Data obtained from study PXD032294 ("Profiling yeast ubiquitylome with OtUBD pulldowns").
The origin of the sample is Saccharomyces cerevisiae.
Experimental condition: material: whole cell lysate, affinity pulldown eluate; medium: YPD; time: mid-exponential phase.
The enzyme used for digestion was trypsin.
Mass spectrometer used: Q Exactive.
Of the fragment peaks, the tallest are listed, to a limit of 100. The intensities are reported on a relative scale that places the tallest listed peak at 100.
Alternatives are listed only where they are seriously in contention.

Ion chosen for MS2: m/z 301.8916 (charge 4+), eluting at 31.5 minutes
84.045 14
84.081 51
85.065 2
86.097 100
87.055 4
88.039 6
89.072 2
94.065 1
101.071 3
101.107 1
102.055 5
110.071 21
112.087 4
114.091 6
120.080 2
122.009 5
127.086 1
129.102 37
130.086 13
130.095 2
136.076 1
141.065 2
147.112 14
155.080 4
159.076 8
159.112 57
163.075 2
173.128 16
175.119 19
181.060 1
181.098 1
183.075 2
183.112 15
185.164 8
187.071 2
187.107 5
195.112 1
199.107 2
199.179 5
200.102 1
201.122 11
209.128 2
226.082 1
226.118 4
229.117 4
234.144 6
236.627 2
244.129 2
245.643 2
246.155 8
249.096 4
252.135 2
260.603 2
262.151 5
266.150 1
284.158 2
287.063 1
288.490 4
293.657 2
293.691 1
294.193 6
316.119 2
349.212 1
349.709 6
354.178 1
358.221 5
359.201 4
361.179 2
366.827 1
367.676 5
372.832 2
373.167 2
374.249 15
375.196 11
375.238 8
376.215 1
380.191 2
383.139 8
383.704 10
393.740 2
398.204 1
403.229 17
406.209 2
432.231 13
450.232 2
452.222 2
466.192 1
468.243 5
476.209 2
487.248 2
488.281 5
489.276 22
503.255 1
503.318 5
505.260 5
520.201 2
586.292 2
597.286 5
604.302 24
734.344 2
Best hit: AQDKLEHC(+45.99)SK 0.99
Modified residues: methylthio (MMTS) blocking on C8 | Mass error: -0.3 ppm | Explained intensity: 40% | Cleavages seen: 5 of 9 | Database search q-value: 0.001 | Protein: Protein SLA2 (SLA2, P33338) | Protein positions: 882-891 | Taxon: Saccharomyces cerevisiae | Neutral mass: 1203.537 Da | Order taken from the database: A1-Q2, D3-E6
Peak labels: 84.045 (immonium E-H2O); 84.081 (immonium K-NH3); 86.097 (immonium L/I); 88.039 (immonium D); 101.071 (immonium Q); 101.107 (immonium K); 102.055 (immonium E); 110.071 (immonium H); 129.102 (y1-H2O); 130.086 (y1-NH3); 147.112 (y1); 183.075 (b2-NH3); 200.102 (b2); 234.144 (y2); 260.603 (y4²⁺); 316.119 (y5-H2O²⁺); 380.191 (int(LEH)); 383.139 (y3); 520.201 (y4)